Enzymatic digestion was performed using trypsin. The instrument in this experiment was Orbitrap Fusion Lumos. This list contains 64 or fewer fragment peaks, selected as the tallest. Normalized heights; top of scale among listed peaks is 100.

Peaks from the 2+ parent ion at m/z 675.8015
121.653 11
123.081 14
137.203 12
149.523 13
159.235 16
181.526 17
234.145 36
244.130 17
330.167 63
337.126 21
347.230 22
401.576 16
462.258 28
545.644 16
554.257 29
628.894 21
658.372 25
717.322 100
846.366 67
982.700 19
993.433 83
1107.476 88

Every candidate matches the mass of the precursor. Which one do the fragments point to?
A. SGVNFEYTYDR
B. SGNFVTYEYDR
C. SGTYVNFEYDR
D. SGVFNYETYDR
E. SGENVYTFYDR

Best fit: A
Count the b and y ions that match: 6 for A, 1 for B, 0 for C, 4 for D and 0 for E.

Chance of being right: 0.99
Marked peaks: 717.322 y5, 1107.476 y8, 993.433 y7, 846.366 y6, 554.257 y4, 244.130 b3